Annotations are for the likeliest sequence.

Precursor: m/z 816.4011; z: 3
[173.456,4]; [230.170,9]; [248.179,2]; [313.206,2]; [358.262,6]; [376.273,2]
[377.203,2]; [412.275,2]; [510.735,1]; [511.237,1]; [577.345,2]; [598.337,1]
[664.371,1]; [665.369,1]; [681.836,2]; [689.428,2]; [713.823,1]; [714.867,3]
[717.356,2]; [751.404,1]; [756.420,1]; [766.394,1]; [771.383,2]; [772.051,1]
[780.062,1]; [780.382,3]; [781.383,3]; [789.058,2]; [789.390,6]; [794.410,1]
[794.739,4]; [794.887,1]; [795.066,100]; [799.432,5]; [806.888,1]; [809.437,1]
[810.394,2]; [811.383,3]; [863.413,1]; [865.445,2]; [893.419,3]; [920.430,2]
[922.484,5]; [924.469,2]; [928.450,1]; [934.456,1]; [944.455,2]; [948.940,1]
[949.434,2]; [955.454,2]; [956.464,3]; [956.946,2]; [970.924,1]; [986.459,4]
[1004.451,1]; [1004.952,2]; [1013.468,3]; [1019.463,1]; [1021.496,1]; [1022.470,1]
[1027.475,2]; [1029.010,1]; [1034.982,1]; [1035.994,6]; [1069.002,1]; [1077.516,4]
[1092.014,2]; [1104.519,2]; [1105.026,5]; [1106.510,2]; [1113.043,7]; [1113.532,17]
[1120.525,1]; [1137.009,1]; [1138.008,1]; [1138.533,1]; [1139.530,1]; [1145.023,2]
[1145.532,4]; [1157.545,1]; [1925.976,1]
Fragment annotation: no ion series assigned
Best candidate: no peptide assigned

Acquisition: The sample is from Arabidopsis thaliana. Peptides were produced with trypsin as the protease. These are HCD spectra acquired on Q Exactive.